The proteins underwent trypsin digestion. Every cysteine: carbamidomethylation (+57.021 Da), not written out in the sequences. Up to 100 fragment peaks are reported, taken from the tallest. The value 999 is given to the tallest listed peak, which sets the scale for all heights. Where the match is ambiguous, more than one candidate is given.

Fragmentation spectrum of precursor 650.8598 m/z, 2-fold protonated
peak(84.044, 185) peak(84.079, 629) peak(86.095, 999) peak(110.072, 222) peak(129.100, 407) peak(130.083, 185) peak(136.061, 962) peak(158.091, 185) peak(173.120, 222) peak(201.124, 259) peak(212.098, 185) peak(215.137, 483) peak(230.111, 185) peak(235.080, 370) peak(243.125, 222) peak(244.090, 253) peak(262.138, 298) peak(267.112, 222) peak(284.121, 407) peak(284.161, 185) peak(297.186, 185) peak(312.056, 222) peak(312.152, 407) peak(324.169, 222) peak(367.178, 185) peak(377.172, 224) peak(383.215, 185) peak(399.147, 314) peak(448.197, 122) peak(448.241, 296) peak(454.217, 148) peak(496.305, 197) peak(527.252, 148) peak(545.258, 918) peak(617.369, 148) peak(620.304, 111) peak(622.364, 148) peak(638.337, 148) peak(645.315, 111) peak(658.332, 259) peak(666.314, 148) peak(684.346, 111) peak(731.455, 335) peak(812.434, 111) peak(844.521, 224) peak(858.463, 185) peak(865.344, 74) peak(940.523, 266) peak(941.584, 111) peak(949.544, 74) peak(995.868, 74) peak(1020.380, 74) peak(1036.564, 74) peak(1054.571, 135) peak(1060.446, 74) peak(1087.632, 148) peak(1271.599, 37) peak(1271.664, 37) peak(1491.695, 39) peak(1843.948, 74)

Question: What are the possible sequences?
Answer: LESITVLPADDK
Confidence in the match: firm

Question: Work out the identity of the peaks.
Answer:
| m/z | ion |
|---|---|
| 84.044 | imm E-H2O |
| 84.079 | imm K-NH3 |
| 86.095 | imm L/I |
| 129.100 | y1-H2O |
| 130.083 | y1-NH3 |
| 215.137 | a2 |
| 243.125 | b2 |
| 262.138 | y2 |
| 284.121 | int(PAD) |
| 312.152 | b3-H2O |
| 377.172 | y3 |
| 399.147 | int(PADD) |
| 448.197 | y4 |
| 527.252 | y5-H2O |
| 545.258 | y5 |
| 658.332 | y6 |
| 858.463 | y8 |

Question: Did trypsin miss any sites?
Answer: No site was missed.

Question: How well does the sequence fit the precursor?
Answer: The m/z should be 650.8534 in theory, so the error is +9.9 ppm.

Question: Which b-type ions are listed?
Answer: b2.

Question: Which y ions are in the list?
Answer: y2, y3, y4, y5, y6 and y8.